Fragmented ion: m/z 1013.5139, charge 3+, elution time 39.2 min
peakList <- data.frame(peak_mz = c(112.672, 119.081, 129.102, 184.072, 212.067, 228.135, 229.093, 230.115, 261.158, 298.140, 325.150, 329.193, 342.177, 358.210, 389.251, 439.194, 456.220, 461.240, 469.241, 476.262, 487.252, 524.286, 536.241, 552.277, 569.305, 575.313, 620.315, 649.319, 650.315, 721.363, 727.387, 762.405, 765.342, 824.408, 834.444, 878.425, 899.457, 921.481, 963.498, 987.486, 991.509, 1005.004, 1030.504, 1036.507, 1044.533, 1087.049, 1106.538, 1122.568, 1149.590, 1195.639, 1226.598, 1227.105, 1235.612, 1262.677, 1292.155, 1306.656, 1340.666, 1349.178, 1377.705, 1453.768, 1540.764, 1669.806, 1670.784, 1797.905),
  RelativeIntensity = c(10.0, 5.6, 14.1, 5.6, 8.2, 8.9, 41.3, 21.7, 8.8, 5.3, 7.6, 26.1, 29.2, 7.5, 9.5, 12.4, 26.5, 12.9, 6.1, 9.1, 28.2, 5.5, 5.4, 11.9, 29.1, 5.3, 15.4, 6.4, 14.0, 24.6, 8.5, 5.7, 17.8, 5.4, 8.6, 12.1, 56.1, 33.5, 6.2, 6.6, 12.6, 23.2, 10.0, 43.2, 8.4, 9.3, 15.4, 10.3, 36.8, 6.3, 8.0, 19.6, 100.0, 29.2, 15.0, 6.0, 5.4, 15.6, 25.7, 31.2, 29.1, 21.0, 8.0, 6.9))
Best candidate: NNLNLPEALSENEYLEHLQELADKNK [good]
PTMs: none | Elemental formula: C131H208N36O47 | Calculated mass: 3037.4993 Da | Mass error: +6.8 ppm | Share of listed intensity explained: 41% | Bond coverage: 11 of 25 | Protein: Glycine dehydrogenase (decarboxylating) (gcvP, F0RED0) | Protein positions: 46-71 | Taxon: Cellulophaga lytica
Identified fragments: 1235.61 [y21++], 229.09 [b2+], 342.18 [b3+], 569.31 [b5+], 487.25 [y4-NH3+], 456.22 [b4+], 1227.11 [y21-NH3++], 1349.18 [y23++], 1292.16 [y22++], 129.10 [y1-H2O+], 439.19 [b4-NH3+], 552.28 [b5-NH3+], 1122.57 [y19++], 1030.50 [y17++], 389.25 [y3+], 1087.05 [y18++], 261.16 [y2+], 212.07 [b2-NH3+], 1226.60 [y21-H2O++], 325.15 [b3-NH3+], 1195.64 [y10+], 1340.67 [y23-NH3++], 298.14 [internal PEA], 575.31 [y5+]

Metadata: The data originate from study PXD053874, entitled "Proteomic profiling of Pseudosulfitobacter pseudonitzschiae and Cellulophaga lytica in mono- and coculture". The study's record names Cellulophaga lytica and Pseudosulfitobacter pseudonitzschiae. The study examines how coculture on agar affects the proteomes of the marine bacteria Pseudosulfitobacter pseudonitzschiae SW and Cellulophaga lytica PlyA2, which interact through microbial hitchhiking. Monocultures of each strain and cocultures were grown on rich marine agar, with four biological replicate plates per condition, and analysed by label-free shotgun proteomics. Conditions of this sample: material: cells from agar colonies; medium: RMAR agar (1.2% agar). Proteins were proteolysed with trypsin. The spectra come from Orbitrap Exploris 480, and fragmentation was by HCD.